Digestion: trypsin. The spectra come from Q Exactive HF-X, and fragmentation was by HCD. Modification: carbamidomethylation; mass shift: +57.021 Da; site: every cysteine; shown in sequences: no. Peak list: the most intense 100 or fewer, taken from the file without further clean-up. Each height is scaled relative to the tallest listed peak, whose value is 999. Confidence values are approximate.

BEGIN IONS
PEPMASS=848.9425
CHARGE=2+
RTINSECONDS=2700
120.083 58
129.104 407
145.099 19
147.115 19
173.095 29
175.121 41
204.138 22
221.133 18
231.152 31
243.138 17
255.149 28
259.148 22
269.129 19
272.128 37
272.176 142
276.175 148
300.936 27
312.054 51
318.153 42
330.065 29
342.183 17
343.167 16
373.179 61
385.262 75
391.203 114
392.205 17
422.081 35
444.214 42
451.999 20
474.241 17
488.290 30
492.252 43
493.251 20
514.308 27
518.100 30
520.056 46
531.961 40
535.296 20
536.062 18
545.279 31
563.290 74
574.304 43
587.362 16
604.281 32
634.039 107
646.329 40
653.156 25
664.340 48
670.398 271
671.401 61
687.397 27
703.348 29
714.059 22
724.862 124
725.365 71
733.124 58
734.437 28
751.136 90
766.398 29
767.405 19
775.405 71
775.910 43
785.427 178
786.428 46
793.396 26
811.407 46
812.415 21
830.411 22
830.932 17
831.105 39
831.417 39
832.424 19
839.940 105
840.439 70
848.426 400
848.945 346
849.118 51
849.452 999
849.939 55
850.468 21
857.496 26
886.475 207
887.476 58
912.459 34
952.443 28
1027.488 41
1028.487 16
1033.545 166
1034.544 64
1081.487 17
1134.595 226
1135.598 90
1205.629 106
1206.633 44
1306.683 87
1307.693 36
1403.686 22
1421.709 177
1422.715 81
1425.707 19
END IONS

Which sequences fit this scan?
FKDTATFTN(deam)GVEIPR
Reliability: 99%
Not ruled out: -

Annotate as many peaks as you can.
120.083 is immonium F | 145.099 is internal TA-CO | 173.095 is internal TA | 175.121 is y1 | 243.138 is internal EI | 255.149 is y2-NH3 | 259.148 is b2-NH3 | 272.128 is internal N(deam)GV | 272.176 is y2 | 276.175 is b2 | 373.179 is internal TN(deam)GV | 385.262 is y3 | 391.203 is b3 | 392.205 is b3 13C | 474.241 is b4-H2O | 492.252 is b4 | 493.251 is b4 13C | 514.308 is y4 | 535.296 is a5 | 545.279 is b5-H2O | 563.290 is b5 | 646.329 is b6-H2O | 664.340 is b6 | 670.398 is y6 | 671.401 is y6 13C | 766.398 is y14-H2O^2+ | 775.405 is y14^2+ | 775.910 is y14^2+ 13C | 785.427 is y7 | 786.428 is y7 13C | 793.396 is b7-H2O | 811.407 is b7 | 812.415 is b7 13C | 839.940 is precursor-H2O^2+ | 840.439 is precursor-H2O^2+ 13C | 848.945 is precursor^2+ | 886.475 is y8 | 887.476 is y8 13C | 912.459 is b8 | 1027.488 is b9 | 1028.487 is b9 13C | 1033.545 is y9 | 1034.544 is y9 13C | 1134.595 is y10 | 1135.598 is y10 13C | 1205.629 is y11 | 1206.633 is y11 13C | 1306.683 is y12 | 1307.693 is y12 13C | 1421.709 is y13 | 1422.715 is y13 13C | 1425.707 is b13

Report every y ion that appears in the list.
y1, y2, y3, y4, y6, y7, y8, y9, y10, y11, y12, y13 and y14.

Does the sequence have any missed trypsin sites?
1, C-terminal to K2.